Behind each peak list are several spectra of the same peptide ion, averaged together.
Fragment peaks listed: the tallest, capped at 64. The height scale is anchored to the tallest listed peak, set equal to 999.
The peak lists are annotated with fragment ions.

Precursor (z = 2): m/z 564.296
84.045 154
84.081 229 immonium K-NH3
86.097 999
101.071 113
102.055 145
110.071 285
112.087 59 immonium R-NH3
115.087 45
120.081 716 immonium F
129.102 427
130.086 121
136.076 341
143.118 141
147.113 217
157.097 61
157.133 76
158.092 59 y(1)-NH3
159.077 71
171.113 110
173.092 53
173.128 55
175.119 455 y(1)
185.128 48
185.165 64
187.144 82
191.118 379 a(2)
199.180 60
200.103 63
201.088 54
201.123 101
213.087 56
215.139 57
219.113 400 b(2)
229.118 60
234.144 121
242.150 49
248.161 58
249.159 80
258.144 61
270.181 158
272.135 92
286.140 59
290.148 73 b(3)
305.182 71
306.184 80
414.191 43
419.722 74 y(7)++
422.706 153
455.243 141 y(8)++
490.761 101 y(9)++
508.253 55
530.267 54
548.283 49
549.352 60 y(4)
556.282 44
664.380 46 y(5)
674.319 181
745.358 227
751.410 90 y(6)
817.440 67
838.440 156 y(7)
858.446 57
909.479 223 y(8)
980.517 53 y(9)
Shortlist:
1. FAASSDVFKR (prob. 99%)
Chemical formula: C51H78N14O15 | Monoisotopic mass: 1126.5771 Da | Explained intensity: 36% | Backbone bonds with an ion: 7 of 9 | Protein: Glycogen debranching enzyme (glgX, P15067) | Taxon: Escherichia coli

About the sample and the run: The sample was sourced from Escherichia coli. Ions fragmented via HCD.